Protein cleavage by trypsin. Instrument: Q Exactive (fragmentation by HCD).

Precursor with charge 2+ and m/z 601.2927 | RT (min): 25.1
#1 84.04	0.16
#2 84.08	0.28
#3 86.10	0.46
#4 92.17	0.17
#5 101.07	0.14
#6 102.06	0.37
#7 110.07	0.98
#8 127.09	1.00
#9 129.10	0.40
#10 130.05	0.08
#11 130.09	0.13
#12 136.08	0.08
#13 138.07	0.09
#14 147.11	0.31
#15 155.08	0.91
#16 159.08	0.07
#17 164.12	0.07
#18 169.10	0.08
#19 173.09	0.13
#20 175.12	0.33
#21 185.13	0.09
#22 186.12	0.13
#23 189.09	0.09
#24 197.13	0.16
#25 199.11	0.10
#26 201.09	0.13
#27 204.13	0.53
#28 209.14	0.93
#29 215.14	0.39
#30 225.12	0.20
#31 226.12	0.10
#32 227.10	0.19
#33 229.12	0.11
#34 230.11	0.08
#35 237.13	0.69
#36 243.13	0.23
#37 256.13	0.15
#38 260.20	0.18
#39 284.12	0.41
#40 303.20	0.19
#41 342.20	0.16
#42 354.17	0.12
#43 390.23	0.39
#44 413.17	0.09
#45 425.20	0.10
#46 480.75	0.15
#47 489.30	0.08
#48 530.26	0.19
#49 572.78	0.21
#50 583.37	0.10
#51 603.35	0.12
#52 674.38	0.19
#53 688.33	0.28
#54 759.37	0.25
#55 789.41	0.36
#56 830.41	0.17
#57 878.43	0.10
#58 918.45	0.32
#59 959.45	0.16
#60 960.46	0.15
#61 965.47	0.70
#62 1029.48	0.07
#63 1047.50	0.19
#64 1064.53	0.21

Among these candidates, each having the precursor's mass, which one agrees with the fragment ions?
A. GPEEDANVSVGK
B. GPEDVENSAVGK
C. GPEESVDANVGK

GPEEDANVSVGK, option A. Matched b and y ions stand at 14 for A, 8 for B and 10 for C.

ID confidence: 0.99
Peak identities:
84.04	immonium E-18
84.08	immonium K-17
102.06	immonium E
127.09	a2
129.10	y1-18
130.09	y1-17
147.11	y1
155.08	b2
186.12	y2-18
204.13	y2
256.13	a3
284.12	b3
303.20	y3
390.23	y4
413.17	b4
489.30	y5
572.78	y11(2+)
603.35	y6
674.38	y7
789.41	y8
918.45	y9
1029.48	y10-18
1047.50	y10